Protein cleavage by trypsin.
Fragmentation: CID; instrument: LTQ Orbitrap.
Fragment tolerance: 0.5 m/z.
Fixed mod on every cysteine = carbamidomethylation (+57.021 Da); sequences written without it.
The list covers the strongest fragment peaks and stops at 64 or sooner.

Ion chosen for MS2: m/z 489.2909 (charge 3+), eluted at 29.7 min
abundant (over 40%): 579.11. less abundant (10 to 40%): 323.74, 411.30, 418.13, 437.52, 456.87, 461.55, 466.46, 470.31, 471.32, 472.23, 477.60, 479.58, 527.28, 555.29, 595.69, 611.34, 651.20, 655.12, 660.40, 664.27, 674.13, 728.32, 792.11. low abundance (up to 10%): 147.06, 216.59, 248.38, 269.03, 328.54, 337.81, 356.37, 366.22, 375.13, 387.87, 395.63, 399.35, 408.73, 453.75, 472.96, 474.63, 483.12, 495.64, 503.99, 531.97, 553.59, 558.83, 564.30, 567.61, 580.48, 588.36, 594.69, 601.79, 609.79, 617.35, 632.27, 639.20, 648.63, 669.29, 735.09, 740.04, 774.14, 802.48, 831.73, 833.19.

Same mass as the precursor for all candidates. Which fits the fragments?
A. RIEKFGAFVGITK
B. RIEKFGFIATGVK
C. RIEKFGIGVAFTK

Select A (RIEKFGAFVGITK).

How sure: 0.99
Assignments: 147.06: y1; 337.81: b5^2; 366.22: b6^2; 418.13: y4; 470.31: y9^2; 527.28: b4; 609.79: b11^2; 655.12: y12^2; 660.40: b12^2; 664.27: y6; 674.13: b5; 802.48: b7